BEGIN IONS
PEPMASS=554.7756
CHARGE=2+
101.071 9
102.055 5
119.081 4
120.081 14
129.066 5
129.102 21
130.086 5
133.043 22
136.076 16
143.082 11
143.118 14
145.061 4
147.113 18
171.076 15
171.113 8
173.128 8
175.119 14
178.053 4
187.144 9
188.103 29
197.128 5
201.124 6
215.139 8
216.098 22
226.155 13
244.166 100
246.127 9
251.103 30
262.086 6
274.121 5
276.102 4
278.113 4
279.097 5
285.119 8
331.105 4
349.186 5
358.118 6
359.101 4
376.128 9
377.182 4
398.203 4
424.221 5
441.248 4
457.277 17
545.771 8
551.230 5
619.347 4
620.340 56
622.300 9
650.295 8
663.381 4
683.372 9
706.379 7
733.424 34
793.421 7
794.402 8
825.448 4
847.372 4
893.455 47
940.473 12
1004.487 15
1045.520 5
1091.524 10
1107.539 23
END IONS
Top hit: NTC[+57.0215]IYGGVPK
ID confidence: very high, 99%
Next best: none
Modifications: carbamidomethylation on C3 | Molecular formula: C48H77N13O15S | Precursor error: -1.5 ppm | Neutral mass: 1107.537 Da
Peak identities: 244.166 -> y2, 620.340 -> y6, 893.455 -> y8, 733.424 -> y7, 188.103 -> a2, 216.098 -> b2, 133.043 -> imm. C(cam), 129.102 -> y1-18, 147.113 -> y1, 457.277 -> y5, 136.076 -> imm. Y, 226.155 -> y2-18, 246.127 -> int. C[+57.0215]I-28, 376.128 -> b3, 545.771 -> parent-18^2, 262.086 -> int. TC[+57.0215], 358.118 -> b3-18, 274.121 -> int. C[+57.0215]I, 130.086 -> y1-17, 197.128 -> int. VP, 359.101 -> b3-17, 847.372 -> b8-18, 377.182 -> int. YGGV, 278.113 -> int. YGG

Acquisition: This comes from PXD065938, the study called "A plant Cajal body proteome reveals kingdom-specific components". The origin of the sample is Nicotiana benthamiana. Sample details: material: leaf nuclear fractions and isolated Cajal bodies; extract: fluorescence-activated sorted nuclei and particles, crosslink reversed; method: label-free, Orbitrap Exploris 480, top20 HCD; pooled peak list. The proteins had been digested by trypsin. These are deconvoluted peaks, so an ion of higher charge, the precursor included, can appear at its 1+ m/z.